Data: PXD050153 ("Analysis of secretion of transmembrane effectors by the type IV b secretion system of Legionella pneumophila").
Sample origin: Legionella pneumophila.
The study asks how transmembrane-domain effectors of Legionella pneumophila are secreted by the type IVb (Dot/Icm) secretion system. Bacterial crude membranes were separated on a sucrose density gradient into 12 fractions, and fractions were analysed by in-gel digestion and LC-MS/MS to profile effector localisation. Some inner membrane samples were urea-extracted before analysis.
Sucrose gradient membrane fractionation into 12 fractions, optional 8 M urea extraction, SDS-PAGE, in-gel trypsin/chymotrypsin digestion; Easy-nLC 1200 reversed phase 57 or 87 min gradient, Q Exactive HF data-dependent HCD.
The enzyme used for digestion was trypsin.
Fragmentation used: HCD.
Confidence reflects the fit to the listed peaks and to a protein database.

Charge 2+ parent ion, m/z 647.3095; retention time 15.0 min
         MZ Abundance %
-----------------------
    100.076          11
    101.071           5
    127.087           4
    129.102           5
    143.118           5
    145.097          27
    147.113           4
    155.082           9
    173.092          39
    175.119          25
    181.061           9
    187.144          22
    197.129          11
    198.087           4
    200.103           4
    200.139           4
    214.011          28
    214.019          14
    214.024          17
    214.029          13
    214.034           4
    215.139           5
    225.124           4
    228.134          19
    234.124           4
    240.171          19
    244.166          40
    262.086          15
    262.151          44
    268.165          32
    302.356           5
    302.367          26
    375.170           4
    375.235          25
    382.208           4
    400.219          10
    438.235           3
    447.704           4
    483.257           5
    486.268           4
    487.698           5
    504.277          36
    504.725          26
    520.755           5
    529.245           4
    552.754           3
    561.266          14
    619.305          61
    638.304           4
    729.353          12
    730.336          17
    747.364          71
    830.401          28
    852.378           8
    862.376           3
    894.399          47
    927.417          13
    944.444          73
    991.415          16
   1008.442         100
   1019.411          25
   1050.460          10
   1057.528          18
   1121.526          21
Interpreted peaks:
mz,ion
175.119,y1 +R
262.151,y2 +S
375.235,y3 +L
504.277,y4 +E
619.305,y5 +D
747.364,y6 +Q
894.399,y7 +M[+15.9949]
447.704,y7^2
1008.442,y8 +N
504.725,y8^2
1121.526,y9 +I
561.266,y9^2
173.092,b2 +AT
400.219,b4 +IN
486.268,y4-H2O
729.353,y6-H2O
730.336,y6-NH3
830.401,y7-CH4SO
944.444,y8-CH4SO
991.415,y8-NH3
1057.528,y9-CH4SO
552.754,y9-NH3^2
155.082,b2-H2O
268.165,b3-H2O
382.208,b4-H2O
483.257,b5-CH4SO
529.245,b5-H2O
145.097,a2
638.304,precursor-H2O^2
187.144,int. TI-CO
197.129,int. TI-H2O
200.139,int. IN-CO
215.139,int. TI
228.134,int. IN
262.086,int. NM[+15.9949]
375.170,int. INM[+15.9949]
101.071,immonium Q
Sequence: ATINM[+15.9949]QDELSR
Estimated confidence: confident
Molecular formula: C51H88N16O21S
Mass error: +1.1 ppm
Backbone bonds with an ion: 9 of 10
Precursor neutral mass: 1292.604 Da
Termini: one end was not made by the enzyme
Stretches of unproven order: A1-T2